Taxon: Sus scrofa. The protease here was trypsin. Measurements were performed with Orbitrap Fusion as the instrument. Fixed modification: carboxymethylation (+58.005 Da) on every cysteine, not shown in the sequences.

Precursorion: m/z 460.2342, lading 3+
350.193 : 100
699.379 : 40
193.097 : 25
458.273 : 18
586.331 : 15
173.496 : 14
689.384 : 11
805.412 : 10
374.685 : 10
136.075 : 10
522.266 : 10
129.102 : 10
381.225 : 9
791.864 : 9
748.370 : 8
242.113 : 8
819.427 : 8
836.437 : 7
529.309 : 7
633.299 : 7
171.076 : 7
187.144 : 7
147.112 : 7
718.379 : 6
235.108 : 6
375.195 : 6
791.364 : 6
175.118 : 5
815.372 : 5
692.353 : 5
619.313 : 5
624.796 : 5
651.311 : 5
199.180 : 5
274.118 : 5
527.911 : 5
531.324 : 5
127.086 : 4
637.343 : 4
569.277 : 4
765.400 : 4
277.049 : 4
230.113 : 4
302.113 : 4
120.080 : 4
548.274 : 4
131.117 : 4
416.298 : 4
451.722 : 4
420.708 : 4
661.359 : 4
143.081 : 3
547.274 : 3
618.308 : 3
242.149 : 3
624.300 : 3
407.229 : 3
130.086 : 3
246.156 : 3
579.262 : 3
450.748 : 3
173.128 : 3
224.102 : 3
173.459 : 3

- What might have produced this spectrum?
  LQDWAQQQPHK 0.99

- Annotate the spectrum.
  129.102 → y1-H2O
130.086 → y1-NH3
147.112 → y1
242.149 → b2
374.685 → y6-NH3 2+
381.225 → y3
569.277 → y9 2+
624.300 → y10-H2O 2+
624.796 → y10-NH3 2+
633.299 → y10 2+
637.343 → y5
748.370 → y6-NH3
765.400 → y6
836.437 → y7

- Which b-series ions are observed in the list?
  b2.

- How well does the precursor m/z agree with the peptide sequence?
  +1.3 ppm, based on a calculated m/z of 460.2336.

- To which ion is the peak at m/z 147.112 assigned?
  You are looking at y1 at m/z 147.112, which corresponds to the last residue (K), charge 1+.

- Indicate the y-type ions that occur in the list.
  y1, y3, y5, y6, y7, y9 and y10.